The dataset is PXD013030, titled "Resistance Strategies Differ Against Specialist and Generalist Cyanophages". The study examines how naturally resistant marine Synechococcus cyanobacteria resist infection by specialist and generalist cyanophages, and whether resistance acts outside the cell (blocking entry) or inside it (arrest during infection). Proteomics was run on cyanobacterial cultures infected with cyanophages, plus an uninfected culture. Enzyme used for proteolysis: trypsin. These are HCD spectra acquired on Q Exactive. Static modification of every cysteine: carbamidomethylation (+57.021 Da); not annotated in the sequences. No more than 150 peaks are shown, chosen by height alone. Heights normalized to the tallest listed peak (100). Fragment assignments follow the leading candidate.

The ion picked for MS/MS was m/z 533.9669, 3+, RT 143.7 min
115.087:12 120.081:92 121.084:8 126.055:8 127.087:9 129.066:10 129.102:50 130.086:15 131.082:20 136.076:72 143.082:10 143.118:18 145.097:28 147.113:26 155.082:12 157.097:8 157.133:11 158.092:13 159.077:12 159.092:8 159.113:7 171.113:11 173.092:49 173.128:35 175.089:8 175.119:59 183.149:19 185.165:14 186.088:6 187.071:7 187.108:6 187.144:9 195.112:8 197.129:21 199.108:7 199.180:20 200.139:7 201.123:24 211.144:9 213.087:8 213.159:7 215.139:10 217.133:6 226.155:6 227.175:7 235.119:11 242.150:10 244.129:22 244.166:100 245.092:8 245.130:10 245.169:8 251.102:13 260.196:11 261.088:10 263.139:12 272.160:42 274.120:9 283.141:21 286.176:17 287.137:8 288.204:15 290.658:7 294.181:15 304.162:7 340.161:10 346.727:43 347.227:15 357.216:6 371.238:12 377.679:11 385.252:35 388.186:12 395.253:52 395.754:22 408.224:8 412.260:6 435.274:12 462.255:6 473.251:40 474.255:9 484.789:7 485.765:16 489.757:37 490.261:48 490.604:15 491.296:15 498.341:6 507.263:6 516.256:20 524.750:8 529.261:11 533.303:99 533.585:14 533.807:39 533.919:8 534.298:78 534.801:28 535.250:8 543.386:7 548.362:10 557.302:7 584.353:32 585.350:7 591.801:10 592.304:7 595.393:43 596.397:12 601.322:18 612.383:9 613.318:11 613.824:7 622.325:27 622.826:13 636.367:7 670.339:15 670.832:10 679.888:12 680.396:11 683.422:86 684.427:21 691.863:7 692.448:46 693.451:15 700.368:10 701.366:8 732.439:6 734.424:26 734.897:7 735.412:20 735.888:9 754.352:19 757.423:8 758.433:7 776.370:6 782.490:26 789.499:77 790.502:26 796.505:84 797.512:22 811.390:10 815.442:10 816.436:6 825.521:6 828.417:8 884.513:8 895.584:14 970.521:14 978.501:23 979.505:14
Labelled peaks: 175.119 -> y1 | 288.204 -> y2 | 385.252 -> y3 | 498.341 -> y4 | 595.393 -> y5 | 692.448 -> y6 | 346.727 -> y6 2+ | 789.499 -> y7 | 395.253 -> y7 2+ | 173.092 -> b2 | 244.129 -> b3 | 357.216 -> b4 | 529.261 -> b6 | 811.390 -> b9 | 158.092 -> y1-NH3 | 155.082 -> b2-H2O | 145.097 -> a2 | 283.141 -> int(PGQ) | 340.161 -> int(GPGQ) | 347.227 -> y6 2+ isotope | 395.754 -> y7 2+ isotope | 596.397 -> y5 isotope | 693.451 -> y6 isotope | 790.502 -> y7 isotope
Candidate: TAALDGPGQPPPLPIR, very high, 99%
PTMs: none
Molecular formula: C72H118N20O21
Monoisotopic mass: 1598.8780 Da
Explained intensity: 23%
Backbone bonds with an ion: 11 of 15
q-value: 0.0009
Stretches of unproven order: T1-A2, D5-G6, P7-Q9